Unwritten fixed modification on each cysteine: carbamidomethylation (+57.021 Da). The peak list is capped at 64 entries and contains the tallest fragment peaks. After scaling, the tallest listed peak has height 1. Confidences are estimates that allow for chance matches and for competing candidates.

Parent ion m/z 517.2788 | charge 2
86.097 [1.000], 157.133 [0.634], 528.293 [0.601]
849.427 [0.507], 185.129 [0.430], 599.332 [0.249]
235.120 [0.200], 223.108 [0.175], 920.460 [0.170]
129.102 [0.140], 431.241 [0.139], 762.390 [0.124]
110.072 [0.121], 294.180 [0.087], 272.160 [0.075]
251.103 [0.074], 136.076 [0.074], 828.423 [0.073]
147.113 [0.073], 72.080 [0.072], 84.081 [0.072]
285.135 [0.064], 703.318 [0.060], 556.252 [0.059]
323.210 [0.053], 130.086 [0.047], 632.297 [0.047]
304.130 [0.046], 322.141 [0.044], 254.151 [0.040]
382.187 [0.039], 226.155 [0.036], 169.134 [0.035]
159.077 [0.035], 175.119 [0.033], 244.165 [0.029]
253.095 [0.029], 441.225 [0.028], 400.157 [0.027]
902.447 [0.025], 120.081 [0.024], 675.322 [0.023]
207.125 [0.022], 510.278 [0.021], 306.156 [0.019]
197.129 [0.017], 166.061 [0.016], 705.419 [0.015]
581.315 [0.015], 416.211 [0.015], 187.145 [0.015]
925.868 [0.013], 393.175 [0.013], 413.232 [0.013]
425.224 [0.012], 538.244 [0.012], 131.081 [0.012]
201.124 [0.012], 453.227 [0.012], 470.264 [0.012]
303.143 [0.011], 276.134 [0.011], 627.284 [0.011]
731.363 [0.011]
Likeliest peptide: LASYAPHFK
P(correct): 99%
Modifications: none
Monoisotopic mass: 1032.5393 Da
Bond coverage: 8 of 8
From protein: Short chain dehydrogenase (SMACR_01191, A0A8S8ZXZ9)
Taxon: Sordaria macrospora
Ion assignments: 84.081 = imm. K-NH3 | 86.097 = imm. L/I | 110.072 = imm. H | 120.081 = imm. F | 129.102 = y1-H2O | 130.086 = y1-NH3 | 131.081 = AS-CO internal | 136.076 = imm. Y | 147.113 = y1 | 157.133 = a2 | 159.077 = AS internal | 185.129 = b2 | 207.125 = PH-CO internal | 223.108 = SY-CO internal | 235.120 = PH internal | 244.165 = a3 | 251.103 = SY internal | 254.151 = b3-H2O | 272.160 = b3 | 285.135 = HF internal | 294.180 = y2 | 304.130 = ASY-H2O internal | 306.156 = APH internal | 322.141 = ASY internal | 382.187 = PHF internal | 393.175 = ASYA internal | 413.232 = y3-H2O | 416.211 = y7-H2O^2+ | 431.241 = y3 | 453.227 = APHF internal | 528.293 = y4 | 599.332 = y5 | 762.390 = y6 | 849.427 = y7 | 902.447 = y8-H2O | 920.460 = y8

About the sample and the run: Source organism: Sordaria macrospora. Protein digestion was performed with trypsin.